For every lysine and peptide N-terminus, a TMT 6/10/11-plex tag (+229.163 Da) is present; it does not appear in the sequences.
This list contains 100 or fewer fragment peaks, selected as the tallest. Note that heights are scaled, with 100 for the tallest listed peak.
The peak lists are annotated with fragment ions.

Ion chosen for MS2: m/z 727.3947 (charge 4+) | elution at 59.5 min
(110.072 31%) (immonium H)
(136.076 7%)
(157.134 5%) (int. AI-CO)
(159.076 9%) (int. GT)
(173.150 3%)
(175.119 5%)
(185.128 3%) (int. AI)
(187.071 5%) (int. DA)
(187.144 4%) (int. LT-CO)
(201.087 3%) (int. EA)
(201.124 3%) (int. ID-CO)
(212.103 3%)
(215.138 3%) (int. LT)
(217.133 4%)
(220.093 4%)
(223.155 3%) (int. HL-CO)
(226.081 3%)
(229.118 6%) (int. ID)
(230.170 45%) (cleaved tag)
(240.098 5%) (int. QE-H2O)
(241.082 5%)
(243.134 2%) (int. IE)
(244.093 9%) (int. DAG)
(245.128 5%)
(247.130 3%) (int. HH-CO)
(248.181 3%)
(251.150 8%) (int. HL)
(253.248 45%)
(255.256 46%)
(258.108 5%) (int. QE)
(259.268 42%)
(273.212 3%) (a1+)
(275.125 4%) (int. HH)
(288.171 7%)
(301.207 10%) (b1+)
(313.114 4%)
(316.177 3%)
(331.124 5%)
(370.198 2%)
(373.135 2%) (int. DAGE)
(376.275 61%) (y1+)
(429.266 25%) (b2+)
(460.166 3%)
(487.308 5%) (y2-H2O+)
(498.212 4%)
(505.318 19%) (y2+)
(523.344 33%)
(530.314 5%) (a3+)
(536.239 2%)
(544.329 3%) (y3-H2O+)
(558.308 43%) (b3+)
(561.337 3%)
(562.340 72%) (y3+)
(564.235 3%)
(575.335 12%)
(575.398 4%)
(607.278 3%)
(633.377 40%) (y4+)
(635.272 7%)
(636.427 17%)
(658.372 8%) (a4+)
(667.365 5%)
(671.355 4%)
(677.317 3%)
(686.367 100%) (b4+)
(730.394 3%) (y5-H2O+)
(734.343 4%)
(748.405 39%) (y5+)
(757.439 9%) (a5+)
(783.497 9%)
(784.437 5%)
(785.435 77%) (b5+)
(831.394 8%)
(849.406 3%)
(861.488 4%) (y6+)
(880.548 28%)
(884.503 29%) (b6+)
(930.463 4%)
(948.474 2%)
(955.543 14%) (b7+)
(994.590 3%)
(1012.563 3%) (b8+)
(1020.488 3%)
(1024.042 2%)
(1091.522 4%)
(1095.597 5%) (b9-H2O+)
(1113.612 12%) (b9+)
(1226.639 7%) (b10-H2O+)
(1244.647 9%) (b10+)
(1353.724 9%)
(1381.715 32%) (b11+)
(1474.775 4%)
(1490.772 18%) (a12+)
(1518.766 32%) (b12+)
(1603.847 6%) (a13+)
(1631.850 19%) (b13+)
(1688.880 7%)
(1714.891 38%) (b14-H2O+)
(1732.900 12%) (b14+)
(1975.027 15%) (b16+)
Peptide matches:
1. AQEQVVAGTMHHLTIEAIDAGEK - 0.99
Modifications: only the fixed ones
Calculated monoisotopic mass: 2905.5373 Da
Precursor mass error: +4.2 ppm
Intensity explained: 71%
Bonds covered: 21 of 22
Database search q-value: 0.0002
Residues the ladder does not order: I15-E16

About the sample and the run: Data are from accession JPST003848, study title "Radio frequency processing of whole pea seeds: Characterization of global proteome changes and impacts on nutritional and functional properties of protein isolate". Sample organism: Lathyrus oleraceus subsp. oleraceus. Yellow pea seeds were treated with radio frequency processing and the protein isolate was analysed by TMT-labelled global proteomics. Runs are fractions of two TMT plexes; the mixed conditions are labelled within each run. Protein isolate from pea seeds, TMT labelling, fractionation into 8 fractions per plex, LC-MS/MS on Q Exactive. Experimental condition: material: seed protein isolate. Protein cleavage by trypsin. Acquisition was done on Q Exactive.